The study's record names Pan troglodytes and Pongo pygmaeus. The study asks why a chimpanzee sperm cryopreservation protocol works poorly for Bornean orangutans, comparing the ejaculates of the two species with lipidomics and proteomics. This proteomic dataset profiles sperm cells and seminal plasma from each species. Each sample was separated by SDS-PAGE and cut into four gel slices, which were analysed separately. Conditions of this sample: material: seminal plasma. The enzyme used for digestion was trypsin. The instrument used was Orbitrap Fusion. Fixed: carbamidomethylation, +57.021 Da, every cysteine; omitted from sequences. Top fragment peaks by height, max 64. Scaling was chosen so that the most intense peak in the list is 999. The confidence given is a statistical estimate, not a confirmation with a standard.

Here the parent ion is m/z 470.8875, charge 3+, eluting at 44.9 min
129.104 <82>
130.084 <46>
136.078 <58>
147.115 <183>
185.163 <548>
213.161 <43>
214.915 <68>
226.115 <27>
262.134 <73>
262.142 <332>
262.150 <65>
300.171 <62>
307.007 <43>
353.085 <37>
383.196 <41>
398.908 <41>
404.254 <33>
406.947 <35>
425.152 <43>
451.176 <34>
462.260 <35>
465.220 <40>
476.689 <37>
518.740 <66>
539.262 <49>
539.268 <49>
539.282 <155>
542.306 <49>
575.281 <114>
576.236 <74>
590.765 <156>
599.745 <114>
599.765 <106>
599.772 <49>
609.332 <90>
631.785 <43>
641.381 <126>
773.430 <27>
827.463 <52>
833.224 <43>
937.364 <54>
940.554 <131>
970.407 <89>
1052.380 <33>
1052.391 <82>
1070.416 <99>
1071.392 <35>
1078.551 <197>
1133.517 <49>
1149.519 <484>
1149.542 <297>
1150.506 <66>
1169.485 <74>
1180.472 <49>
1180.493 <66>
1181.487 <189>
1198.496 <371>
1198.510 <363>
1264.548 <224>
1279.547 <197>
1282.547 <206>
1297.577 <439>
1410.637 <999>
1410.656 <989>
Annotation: y1 (147.12) | y2 (262.14) | y7 (970.41) | y9 (1198.51) | y9++ (599.77) | y10 (1297.58) | b2 (213.16) | b9 (1149.52) | b10 (1264.55) | y1-H2O (129.10) | y7-H2O++ (476.69) | y9-H2O (1180.49) | y9-NH3 (1181.49) | y10-H2O (1279.55) | b5-H2O (609.33) | a2 (185.16) | prec-NH3+++ (465.22) | prec (1410.66)
Proposed sequence: LVVEWQLQDDK with a calcium ion in place of two protons (+37.947 Da) (unlocalised)
Conf.: likely
Neutral mass: 1409.641 Da